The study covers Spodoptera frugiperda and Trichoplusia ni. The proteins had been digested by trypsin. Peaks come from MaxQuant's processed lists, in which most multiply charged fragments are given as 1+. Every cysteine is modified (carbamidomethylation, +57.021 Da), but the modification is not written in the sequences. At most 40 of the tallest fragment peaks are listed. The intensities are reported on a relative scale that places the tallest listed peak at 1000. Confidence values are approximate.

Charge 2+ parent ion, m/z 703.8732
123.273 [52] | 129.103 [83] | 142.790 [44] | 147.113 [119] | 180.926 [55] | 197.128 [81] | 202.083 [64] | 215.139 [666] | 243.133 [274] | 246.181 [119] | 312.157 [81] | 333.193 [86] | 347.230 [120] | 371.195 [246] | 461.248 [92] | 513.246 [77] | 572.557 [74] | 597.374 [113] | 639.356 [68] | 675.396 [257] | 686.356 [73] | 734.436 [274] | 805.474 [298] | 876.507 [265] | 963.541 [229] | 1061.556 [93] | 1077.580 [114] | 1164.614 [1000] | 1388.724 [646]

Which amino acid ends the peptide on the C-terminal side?
Lysine, i.e. K.

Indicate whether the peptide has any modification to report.
Modifications to report: none.

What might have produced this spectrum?
ELSNSAAHHLTVK
Certainty: very strong, 99%
Alternatives: none

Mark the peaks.
147.113 = y1 | 246.181 = y2 | 347.230 = y3 | 597.374 = y5 | 734.436 = y6 | 805.474 = y7 | 876.507 = y8 | 963.541 = y9 | 1077.580 = y10 | 1164.614 = y11 | 639.356 = y12++ | 243.133 = b2 | 129.103 = y1-H2O | 312.157 = b3-H2O | 215.139 = a2 | 202.083 = SN internal

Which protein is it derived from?
Elongator complex protein 2 (LOC113504443, A0A7E5WQA6, Trichoplusia ni), residues 730 to 742.

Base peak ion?
m/z 1164.614, ion y11, the last 11 residues (SNSAAHHLTVK), charge 1+.